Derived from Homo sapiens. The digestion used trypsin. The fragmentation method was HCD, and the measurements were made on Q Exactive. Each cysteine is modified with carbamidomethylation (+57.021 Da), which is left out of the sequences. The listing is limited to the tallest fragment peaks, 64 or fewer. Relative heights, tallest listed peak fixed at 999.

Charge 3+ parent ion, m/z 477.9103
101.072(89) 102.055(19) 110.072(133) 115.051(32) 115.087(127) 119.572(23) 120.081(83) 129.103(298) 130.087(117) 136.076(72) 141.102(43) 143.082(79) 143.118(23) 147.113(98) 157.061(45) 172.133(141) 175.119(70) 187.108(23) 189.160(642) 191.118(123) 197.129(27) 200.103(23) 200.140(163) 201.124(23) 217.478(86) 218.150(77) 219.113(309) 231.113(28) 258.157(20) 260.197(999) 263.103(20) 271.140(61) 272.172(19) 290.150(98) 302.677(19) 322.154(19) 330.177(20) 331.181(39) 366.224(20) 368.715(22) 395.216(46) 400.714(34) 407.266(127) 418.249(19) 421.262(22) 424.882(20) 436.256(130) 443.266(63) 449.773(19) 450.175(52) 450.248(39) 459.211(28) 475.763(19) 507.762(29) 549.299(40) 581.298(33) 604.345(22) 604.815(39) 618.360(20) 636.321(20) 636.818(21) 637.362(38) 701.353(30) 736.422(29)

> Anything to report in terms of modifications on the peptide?
Yes. Present: a diglycine remnant of ubiquitin on K8 and oxidation on M10.

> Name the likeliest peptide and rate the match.
AAQFDVVK(gg)HM(ox)R, probability 99%

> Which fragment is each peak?
  175.119 y1
  322.154 y2
  459.211 y3
  701.353 y4
  400.714 y5^2+
  450.248 y6^2+
  507.762 y7^2+
  581.298 y8^2+
  143.082 b2
  271.140 b3
  258.157 y2-CH4SO
  395.216 y3-CH4SO
  736.422 y5-CH4SO
  368.715 y5-CH4SO^2+
  418.249 y6-CH4SO^2+
  475.763 y7-CH4SO^2+
  549.299 y8-CH4SO^2+
  636.321 y9-H2O^2+
  636.818 y9-NH3^2+
  115.087 a2
  101.072 imm(Q)
  110.072 imm(H)
  120.081 imm(F)

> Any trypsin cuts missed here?
No, none.

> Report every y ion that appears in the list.
y1, y2, y3, y4, y5, y6, y7 and y8.

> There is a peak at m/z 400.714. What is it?
The peak at m/z 400.714 is assigned to y5^2+, which represents the last 5 residues (VKHMR), charge 2+.